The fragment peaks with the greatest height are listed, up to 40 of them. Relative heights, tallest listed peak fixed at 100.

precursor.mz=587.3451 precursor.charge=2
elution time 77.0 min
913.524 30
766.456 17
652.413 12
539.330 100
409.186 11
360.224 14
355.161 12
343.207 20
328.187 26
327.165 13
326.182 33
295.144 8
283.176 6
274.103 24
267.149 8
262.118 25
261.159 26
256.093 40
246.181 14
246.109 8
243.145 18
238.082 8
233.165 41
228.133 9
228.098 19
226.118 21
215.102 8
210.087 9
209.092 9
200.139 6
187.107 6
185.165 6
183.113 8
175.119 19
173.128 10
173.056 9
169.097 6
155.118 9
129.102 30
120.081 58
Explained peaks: 175.119: y1+ | 343.207: y3+ | 539.330: y5+ | 652.413: y6+ | 766.456: y7+ | 913.524: y8+ | 261.159: b2+ | 326.182: y3-NH3+ | 233.165: a2+ | 169.097: PA internal | 200.139: NI-CO internal | 228.133: NI internal | 262.118: FN internal | 267.149: FF-CO internal | 295.144: FF internal | 409.186: FFN internal | 120.081: imm F
What it could be:
- IFFNIPVPAR [0.99]
Modifications: none | Molecular formula: C58H88N14O12 | Monoisotopic mass: 1172.6706 Da | Precursor error: +4.3 ppm | Intensity explained: 57% | Cleavages seen: 6 of 9 | Protein: Chemotaxis protein CheW (cheW-1, F7IUZ1) | Protein positions: 86-95 | Species: Treponema denticola | Observed mass: 1172.676 Da | Order not shown by the fragments: I1-F2, P6-V7, P8-A9

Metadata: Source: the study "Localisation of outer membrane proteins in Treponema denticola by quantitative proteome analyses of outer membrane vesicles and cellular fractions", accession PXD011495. Organism of origin: Treponema denticola ATCC 35405. Recorded for this sample: strain: ATCC 35405. Digestion enzyme: trypsin. The mass spectrometer used for acquisition was Q Exactive.